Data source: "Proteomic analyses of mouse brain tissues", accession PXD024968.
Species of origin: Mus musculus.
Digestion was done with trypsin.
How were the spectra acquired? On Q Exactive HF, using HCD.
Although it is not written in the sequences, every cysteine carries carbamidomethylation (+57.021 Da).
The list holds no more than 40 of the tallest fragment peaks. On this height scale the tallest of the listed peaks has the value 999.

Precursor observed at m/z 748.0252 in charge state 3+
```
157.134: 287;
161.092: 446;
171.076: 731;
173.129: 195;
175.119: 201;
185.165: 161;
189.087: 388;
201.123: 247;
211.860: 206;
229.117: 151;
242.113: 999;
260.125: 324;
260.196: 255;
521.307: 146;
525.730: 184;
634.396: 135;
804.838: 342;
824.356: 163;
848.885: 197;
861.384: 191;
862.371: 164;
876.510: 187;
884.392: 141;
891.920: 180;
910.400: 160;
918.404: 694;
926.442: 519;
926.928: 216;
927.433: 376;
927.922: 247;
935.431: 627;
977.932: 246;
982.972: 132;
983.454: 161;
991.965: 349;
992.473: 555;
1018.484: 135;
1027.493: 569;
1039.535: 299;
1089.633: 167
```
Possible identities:
1. STAISLFYELSENDLNFIK with a calcium ion in place of two protons (+37.947 Da); the site is not settled	0.40
2. anything else	0.60
Neutral mass: 2241.054 Da
Annotation: y2 (260.196); y4 (521.307); y5 (634.396); y14++ (891.920); y15++ (935.431); y16++ (991.965); y17++ (1027.493); b2 (189.087); b3 (260.125); y16-H2O++ (982.972); y16-NH3++ (983.454); y17-H2O++ (1018.484); b2-H2O (171.076); b3-H2O (242.113); a2 (161.092); internal-IS-CO (173.129); internal-IS (201.123); internal-DL (229.117); y16++ isotope (992.473)